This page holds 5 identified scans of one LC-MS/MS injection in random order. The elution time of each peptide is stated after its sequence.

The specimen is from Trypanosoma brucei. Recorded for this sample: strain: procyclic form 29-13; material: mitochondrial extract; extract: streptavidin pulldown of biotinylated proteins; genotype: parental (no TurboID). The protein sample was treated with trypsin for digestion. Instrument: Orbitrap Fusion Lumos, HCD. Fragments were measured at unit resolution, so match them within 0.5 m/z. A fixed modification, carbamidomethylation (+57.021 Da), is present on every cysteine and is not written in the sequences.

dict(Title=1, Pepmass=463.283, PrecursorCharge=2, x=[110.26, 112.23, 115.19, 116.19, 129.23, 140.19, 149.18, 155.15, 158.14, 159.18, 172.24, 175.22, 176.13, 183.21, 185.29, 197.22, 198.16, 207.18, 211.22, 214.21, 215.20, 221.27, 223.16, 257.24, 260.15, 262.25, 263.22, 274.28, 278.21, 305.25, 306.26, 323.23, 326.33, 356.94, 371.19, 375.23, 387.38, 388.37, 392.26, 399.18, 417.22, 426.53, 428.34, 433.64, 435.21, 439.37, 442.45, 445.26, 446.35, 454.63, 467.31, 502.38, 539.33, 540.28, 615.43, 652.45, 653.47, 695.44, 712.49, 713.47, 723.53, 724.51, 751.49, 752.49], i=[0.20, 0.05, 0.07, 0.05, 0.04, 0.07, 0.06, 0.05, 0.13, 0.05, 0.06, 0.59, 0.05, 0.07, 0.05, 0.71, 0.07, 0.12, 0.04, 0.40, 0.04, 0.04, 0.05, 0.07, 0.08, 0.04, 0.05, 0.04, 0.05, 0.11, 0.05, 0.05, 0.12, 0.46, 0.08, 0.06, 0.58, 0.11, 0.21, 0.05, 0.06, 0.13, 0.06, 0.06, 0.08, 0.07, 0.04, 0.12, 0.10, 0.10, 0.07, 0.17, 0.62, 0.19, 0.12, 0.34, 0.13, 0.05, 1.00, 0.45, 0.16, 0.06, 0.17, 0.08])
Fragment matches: 175.22: y1 +R | 274.28: y2 +V | 387.38: y3 +L | 502.38: y4 +D | 615.43: y5 +L | 712.49: y6 +P | 356.94: y6^2 | 214.21: b2 +GR | 539.33: b5 +PLD | 652.45: b6 +L | 751.49: b7 +V | 158.14: y1-NH3 | 257.24: y2-NH3 | 695.44: y6-NH3 | 197.22: b2-NH3 | 723.53: a7 | 454.63: precursor-H2O^2 | 388.37: y3 iso1 | 540.28: b5 iso1 | 653.47: b6 iso1 | 713.47: y6 iso1 | 752.49: b7 iso1
Ranking:
1. GRPLDLVR (firm)
Recorded at 32.9 min

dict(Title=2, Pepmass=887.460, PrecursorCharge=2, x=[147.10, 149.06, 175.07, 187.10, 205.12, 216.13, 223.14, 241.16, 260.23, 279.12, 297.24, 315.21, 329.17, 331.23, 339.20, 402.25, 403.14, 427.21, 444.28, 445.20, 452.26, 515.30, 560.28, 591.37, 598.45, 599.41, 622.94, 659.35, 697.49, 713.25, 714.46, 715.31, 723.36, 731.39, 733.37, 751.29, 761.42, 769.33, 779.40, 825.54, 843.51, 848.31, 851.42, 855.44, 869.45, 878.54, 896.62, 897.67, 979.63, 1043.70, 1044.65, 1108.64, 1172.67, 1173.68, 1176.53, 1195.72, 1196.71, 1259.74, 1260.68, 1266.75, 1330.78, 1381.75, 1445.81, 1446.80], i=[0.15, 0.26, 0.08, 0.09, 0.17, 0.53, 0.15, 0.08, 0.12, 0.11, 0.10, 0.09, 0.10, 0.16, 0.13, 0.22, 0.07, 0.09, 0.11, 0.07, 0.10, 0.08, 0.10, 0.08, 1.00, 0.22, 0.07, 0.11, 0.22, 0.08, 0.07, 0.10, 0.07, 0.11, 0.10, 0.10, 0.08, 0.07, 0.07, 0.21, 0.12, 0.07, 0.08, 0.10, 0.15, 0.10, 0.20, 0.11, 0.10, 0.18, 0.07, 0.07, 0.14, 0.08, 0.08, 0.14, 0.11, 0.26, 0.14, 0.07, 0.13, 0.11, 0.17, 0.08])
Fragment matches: 147.10: y1 +K | 260.23: y2 +L | 331.23: y3 +A | 402.25: y4 +A | 598.45: y6 +PV | 697.49: y7 +V | 825.54: y8 +Q | 896.62: y9 +A | 1043.70: y10 +M[Oxidation] | 1172.67: y11 +E | 1259.74: y12 +S | 1330.78: y13 +A | 1445.81: y14 +D | 723.36: y14^2 | 216.13: b2 +SQ | 329.17: b3 +L | 444.28: b4 +D | 515.30: b5 +A | 731.39: b7 +SE | 1176.53: b11 | 427.21: b4-NH3 | 713.25: b7-H2O | 403.14: y4 iso1 | 599.41: y6 iso1 | 897.67: y9 iso1 | 1044.65: y10 iso1 | 1173.68: y11 iso1 | 1260.68: y12 iso1 | 1446.80: y14 iso1
Ranking:
1. SQLDASEM[Oxidation]AQVPVAALK (firm)
Recorded at 46.5 min

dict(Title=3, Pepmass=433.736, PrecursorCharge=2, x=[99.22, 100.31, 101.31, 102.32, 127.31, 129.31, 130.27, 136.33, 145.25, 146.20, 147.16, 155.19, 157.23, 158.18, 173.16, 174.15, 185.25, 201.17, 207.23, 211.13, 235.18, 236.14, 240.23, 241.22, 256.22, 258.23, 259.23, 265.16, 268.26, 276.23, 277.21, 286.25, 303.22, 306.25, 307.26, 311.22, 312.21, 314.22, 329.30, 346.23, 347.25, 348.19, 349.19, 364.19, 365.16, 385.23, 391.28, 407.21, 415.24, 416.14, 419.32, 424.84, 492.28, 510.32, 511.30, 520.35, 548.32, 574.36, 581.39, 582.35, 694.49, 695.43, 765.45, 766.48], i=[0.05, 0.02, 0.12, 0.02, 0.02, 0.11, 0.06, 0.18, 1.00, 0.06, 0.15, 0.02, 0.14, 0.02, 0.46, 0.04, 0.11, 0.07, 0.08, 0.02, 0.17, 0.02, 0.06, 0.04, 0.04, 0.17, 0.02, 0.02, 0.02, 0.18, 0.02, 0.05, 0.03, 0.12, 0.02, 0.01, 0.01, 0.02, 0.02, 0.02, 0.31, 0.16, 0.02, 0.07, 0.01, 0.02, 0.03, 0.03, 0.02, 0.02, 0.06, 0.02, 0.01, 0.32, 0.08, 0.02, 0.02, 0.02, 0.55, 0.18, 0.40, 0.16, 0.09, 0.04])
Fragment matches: 147.16: y1 +K | 276.23: y2 +E | 347.25: y3 +A | 510.32: y4 +Y | 581.39: y5 +A | 694.49: y6 +I | 765.45: y7 +A | 173.16: b2 +TA | 286.25: b3 +I | 520.35: b5 +AY | 155.19: b2-H2O | 268.26: b3-H2O | 145.25: a2 | 258.23: a3 or y2-H2O | 136.33: immonium Y | 511.30: y4 iso1 | 582.35: y5 iso1 | 695.43: y6 iso1 | 766.48: y7 iso1
Ranking:
1. TAIAYAEK (firm)
Recorded at 26.3 min

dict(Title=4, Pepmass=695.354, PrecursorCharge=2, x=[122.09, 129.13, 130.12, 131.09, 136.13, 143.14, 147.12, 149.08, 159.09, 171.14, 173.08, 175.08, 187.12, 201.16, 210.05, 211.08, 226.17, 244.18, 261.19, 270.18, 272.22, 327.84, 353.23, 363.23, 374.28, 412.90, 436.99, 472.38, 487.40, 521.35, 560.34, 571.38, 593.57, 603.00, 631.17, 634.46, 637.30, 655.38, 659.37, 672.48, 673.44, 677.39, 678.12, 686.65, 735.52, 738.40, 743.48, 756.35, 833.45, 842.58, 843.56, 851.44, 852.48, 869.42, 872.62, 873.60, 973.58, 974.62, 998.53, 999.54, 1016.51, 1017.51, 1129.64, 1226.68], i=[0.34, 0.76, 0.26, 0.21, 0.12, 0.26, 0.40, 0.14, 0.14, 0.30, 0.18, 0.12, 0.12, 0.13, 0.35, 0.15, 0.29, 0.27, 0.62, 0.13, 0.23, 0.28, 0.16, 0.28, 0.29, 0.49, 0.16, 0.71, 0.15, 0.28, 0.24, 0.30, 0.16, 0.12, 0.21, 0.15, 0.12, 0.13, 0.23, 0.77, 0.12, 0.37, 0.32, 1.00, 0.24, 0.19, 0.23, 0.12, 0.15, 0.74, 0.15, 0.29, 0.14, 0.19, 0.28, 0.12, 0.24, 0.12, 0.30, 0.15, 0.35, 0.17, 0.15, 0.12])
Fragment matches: 147.12: y1 +K | 261.19: y2 +N | 374.28: y3 +L | 521.35: y4 +F | 634.46: y5 +L | 735.52: y6 +T | 872.62: y7 +H | 436.99: y7^2 | 973.58: y8 +T | 487.40: y8^2 | 187.12: b2 +EG | 655.38: b6 | 756.35: b7 +T | 869.42: b8 +L | 1016.51: b9 +F | 1129.64: b10 +L | 129.13: y1-H2O | 244.18: y2-NH3 | 270.18: b3-H2O | 637.30: b6-H2O | 738.40: b7-H2O | 851.44: b8-H2O | 998.53: b9-H2O | 1226.68: b11-NH3 | 159.09: a2 | 686.65: precursor-H2O^2 | 852.48: b8-H2O iso1 | 873.60: y7 iso1 | 974.62: y8 iso1 | 999.54: b9-H2O iso1 | 1017.51: b9 iso1
Ranking:
1. EGTETHTLFLNK (firm)
Recorded at 36.0 min

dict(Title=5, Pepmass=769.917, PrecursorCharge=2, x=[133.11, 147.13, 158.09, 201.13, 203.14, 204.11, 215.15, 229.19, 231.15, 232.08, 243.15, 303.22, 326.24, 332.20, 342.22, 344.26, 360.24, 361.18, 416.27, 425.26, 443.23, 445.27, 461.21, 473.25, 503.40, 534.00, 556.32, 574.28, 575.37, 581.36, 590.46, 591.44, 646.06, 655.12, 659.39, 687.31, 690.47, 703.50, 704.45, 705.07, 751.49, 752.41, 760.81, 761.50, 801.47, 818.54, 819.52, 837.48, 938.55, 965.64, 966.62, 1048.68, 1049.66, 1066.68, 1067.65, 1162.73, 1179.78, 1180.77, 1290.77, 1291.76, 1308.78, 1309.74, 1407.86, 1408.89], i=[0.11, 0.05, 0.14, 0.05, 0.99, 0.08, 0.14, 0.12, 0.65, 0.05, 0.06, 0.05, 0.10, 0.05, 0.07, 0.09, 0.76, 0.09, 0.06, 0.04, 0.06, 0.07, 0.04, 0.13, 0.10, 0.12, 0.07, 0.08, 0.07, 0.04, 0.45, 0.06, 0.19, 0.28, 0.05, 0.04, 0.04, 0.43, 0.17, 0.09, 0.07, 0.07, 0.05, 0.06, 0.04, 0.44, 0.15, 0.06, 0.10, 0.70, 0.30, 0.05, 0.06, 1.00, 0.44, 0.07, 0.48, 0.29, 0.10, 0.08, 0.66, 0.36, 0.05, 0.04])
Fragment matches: 147.13: y1 +K | 303.22: y2 +R | 416.27: y3 +L | 503.40: y4 +S | 590.46: y5 +S | 703.50: y6 +L | 818.54: y7 +D | 965.64: y8 +F | 1066.68: y9 +T | 534.00: y9^2 | 1179.78: y10 +L | 1308.78: y11 +E | 655.12: y11^2 | 1407.86: y12 +V | 231.15: b2 +MV | 360.24: b3 +E | 473.25: b4 +L | 574.28: b5 +T | 801.47: y7-NH3 | 1048.68: y9-H2O | 1049.66: y9-NH3 | 1162.73: y10-NH3 | 581.36: y10-H2O^2 | 1290.77: y11-H2O | 646.06: y11-H2O^2 | 342.22: b3-H2O | 556.32: b5-H2O | 203.14: a2 | 332.20: a3 | 445.27: a4 | 361.18: b3 iso1 | 591.44: y5 iso1 | 704.45: y6 iso1 | 819.52: y7 iso1 | 966.62: y8 iso1 | 1067.65: y9 iso1 | 1180.77: y10 iso1 | 1309.74: y11 iso1 | 1408.89: y12 iso1
Ranking:
1. MVELTFDLSSLRK (firm)
Recorded at 57.9 min